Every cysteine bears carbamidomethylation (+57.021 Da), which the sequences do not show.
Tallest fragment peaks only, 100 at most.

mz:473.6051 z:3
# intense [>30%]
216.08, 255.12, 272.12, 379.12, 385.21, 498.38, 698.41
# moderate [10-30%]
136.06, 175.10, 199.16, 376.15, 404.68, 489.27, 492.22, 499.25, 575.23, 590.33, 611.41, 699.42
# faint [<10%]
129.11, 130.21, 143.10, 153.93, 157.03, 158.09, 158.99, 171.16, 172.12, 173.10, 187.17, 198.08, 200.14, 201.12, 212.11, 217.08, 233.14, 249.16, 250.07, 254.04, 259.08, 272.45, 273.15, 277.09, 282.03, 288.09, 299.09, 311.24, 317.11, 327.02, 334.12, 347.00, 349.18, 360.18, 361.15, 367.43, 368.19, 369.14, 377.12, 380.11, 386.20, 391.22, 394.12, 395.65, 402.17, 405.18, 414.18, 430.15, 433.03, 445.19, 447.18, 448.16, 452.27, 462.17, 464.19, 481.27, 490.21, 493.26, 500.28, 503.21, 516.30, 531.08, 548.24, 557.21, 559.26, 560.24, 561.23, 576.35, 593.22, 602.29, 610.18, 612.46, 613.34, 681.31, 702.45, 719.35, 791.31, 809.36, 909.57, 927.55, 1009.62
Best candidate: TNYLTQSLLLPR
Reliability: firm
Modifications: none; Chemical formula: C64H107N17O19; Monoisotopic mass: 1417.7929 Da; Error: +0.4 ppm; From protein: Photosystem II protein PsbQ (Tery_1794, Q114M1); Residues: 83-94; Taxon: Trichodesmium erythraeum; Observed mass: 1417.793 Da
Fragment ions: 136.06 [imm(Y)] | 158.09 [y_1-NH3] | 175.10 [y_1] | 198.08 [b_2-H2O] | 216.08 [b_2] | 255.12 [y_2-NH3] | 272.12 [y_2] | 368.19 [y_3-NH3] | 379.12 [b_3] | 380.11 [b_3 isotope] | 385.21 [y_3] | 386.20 [y_3 isotope] | 404.68 [b_7^2 or y_7-H2O^2] | 492.22 [b_4] | 493.26 [b_4 isotope] | 498.38 [y_4] | 499.25 [y_4 isotope] | 575.23 [b_5-H2O] | 576.35 [b_5-H2O isotope] | 602.29 [y_10^2] | 611.41 [y_5] | 612.46 [y_5 isotope] | 698.41 [y_6] | 699.42 [y_6 isotope] | 927.55 [y_8]

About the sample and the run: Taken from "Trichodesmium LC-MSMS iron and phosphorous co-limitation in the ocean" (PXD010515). The material is from Trichodesmium erythraeum IMS101. Recorded for this sample: strain: IMS101. Protein digestion was performed with trypsin. Measured on Orbitrap Fusion. The fragment scans are low resolution (about ±0.5 m/z).